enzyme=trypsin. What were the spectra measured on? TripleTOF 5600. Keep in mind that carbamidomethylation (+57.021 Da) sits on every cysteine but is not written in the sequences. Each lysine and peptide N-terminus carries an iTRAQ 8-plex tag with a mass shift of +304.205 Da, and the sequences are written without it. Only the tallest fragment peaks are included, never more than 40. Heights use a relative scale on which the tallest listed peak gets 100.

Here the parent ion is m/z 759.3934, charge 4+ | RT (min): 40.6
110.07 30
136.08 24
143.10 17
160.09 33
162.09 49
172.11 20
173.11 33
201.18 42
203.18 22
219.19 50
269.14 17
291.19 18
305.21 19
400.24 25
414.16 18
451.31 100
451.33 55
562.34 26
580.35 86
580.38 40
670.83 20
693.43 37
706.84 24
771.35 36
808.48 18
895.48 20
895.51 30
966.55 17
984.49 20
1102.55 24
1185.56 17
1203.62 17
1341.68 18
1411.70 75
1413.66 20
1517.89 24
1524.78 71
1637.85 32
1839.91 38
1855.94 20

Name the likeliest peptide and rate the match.
GMYDFLATHAIISDQTASDIEK (confidence 99%)

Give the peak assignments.
110.07  H immonium
136.08  Y immonium
562.34  y2-H2O
580.35  y2
670.83  b9²⁺
771.35  b4
808.48  y4
895.51  y5
966.55  y6
984.49  b15²⁺
1102.55  b7
1203.62  b8
1411.70  b10
1524.78  b11
1637.85  b12
1839.91  b14

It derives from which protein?
Carboxypeptidase (Ahy_A03g016013, A0A445E1T5), residues 280 to 301 (shared; other genes: 1).

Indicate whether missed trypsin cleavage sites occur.
None present.